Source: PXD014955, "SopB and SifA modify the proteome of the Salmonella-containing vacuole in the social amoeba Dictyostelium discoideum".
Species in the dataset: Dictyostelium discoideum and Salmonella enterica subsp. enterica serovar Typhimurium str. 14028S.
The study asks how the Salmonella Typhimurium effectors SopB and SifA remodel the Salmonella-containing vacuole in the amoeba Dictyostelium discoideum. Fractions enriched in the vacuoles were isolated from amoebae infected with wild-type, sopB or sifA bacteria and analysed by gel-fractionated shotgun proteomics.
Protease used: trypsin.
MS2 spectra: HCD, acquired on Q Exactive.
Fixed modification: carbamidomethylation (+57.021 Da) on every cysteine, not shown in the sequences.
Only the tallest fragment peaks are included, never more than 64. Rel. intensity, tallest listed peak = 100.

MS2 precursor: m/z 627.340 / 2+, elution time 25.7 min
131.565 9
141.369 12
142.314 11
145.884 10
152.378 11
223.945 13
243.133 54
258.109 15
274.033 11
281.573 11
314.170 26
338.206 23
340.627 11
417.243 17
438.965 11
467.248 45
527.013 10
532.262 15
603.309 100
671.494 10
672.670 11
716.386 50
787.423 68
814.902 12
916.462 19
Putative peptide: [-17.0265]-QLLEAIADLER
Estimated probability: 99%
Modifications: cyclisation to pyroglutamate on the N-terminus
Cleavages seen: 6 of 10
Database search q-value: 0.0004
Protein: Actin binding protein (DDB_G0281499, Q54TU2)
Neutral mass: 1252.665 Da
Peak labels: y3 417.243 | y4 532.262 | y5 603.309 | y6 716.386 | y7 787.423 | y8 916.462 | b3 338.206 | b4 467.248 | int. LE 243.133 | int. LEA 314.170